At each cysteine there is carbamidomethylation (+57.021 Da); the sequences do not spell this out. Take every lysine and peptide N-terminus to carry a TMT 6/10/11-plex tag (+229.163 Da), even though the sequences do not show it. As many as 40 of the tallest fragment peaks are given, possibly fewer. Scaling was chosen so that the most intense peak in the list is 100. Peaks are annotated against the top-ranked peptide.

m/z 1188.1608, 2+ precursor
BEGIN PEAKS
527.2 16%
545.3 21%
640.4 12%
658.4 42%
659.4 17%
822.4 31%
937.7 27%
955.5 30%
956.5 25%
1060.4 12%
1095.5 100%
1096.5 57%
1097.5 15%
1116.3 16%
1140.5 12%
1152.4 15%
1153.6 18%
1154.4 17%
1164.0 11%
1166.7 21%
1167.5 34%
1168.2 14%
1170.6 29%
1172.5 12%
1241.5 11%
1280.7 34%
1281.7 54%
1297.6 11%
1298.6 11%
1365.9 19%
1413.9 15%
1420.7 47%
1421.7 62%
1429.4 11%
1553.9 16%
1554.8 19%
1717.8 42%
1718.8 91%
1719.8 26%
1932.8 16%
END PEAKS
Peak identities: 527.2: b3-H2O | 545.3: b3 | 640.4: b4-H2O | 658.4: b4 | 659.4: b4 M+1 | 822.4: y6 | 937.7: b7-H2O | 955.5: b7 | 1095.5: y9 | 1096.5: y9 M+1 | 1280.7: b10 | 1420.7: y12 | 1553.9: b13 | 1554.8: b13 M+1 | 1717.8: y15
Sequences that fit:
1. TLTLPSLPLN[Deamidated]SADEIYELR [85%]
Error: +9.9 ppm | Intensity explained: 47% | Bonds covered: 5 of 18 | Protein's organism: Homo sapiens

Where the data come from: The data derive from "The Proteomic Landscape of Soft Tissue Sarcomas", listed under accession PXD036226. The sample was obtained from Homo sapiens. Sample conditions: material: formalin-fixed paraffin-embedded tumour tissue; clinical group: soft tissue sarcoma; mixed: 10 sarcoma patient samples plus pooled reference; fraction: high-pH fraction 05. Proteins were proteolysed with trypsin. The mass spectrometer used was Orbitrap Fusion Lumos, with CID as the fragmentation method. Low-resolution MS/MS; allow 0.5 m/z on fragment masses.